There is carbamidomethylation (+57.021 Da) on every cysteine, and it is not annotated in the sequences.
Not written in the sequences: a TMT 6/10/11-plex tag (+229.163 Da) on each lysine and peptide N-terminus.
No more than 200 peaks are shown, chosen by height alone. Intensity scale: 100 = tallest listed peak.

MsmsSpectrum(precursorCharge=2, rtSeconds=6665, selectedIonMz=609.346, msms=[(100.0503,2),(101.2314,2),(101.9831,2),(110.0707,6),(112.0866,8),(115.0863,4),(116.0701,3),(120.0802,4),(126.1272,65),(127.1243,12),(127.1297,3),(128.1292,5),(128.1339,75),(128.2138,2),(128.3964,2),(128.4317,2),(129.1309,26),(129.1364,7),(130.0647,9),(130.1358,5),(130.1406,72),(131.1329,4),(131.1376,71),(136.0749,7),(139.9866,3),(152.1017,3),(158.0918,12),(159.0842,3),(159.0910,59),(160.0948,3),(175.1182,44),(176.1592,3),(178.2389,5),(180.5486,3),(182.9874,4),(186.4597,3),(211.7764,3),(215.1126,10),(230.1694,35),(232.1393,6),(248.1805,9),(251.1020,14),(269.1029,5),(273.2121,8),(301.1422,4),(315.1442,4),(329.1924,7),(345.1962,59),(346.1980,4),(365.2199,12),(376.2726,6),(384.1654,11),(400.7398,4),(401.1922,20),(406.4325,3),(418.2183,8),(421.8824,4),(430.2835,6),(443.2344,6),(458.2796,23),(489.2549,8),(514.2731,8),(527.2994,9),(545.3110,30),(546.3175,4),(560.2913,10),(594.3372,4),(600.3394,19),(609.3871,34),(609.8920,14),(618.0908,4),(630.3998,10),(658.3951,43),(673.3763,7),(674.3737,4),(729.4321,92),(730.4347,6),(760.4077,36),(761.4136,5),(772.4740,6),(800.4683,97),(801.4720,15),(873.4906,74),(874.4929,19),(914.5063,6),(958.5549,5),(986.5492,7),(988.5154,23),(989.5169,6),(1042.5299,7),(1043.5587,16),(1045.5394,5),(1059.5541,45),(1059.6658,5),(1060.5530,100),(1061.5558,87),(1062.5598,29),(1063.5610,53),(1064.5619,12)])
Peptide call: DISLAAWGR - high
Calculated monoisotopic mass: 1216.6767 Da
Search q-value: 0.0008
Source protein: S-adenosyl-L-homocysteine hydrolase NAD binding domain-containing protein (AHCY, A0ABI7Z0G6)
Residues: 19-27
Organism: Felis catus
Cleavage: one end was not made by the enzyme
Assignments:
ion	m/z
immonium R-NH3	112.0866
tag reporter	126.1272
tag reporter	127.1243
tag reporter	127.1297
tag reporter	128.1292
tag reporter	128.1339
tag reporter	129.1309
tag reporter	129.1364
tag reporter	130.1358
tag reporter	130.1406
tag reporter	131.1329
tag reporter	131.1376
y1-NH3+	158.0918
immonium W	159.0910
immonium W 13C	160.0948
y1+	175.1182
y2-NH3+	215.1126
intact tag	230.1694
y2+	232.1393
int(AWG)	315.1442
b1+	345.1962
b1+ 13C	346.1980
y3-NH3+	401.1922
y3+	418.2183
a2+	430.2835
b2+	458.2796
y4+	489.2549
b3-H2O+	527.2994
b3+	545.3110
b3+ 13C	546.3175
y5+	560.2913
prec-H2O++	600.3394
a4+	630.3998
b4+	658.3951
y6+	673.3763
y6+ 13C	674.3737
b5+	729.4321
b5+ 13C	730.4347
y7+	760.4077
y7+ 13C	761.4136
a6+	772.4740
b6+	800.4683
b6+ 13C	801.4720
y8+	873.4906
y8+ 13C	874.4929
a7+	958.5549
b7+	986.5492
b8+	1043.5587

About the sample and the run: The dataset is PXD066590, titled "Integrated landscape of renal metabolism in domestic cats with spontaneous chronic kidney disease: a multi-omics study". The sample was sourced from Felis catus. Sample conditions: material: kidney cortex. Enzymatic digestion was performed using trypsin. The instrument used was Orbitrap Fusion Lumos.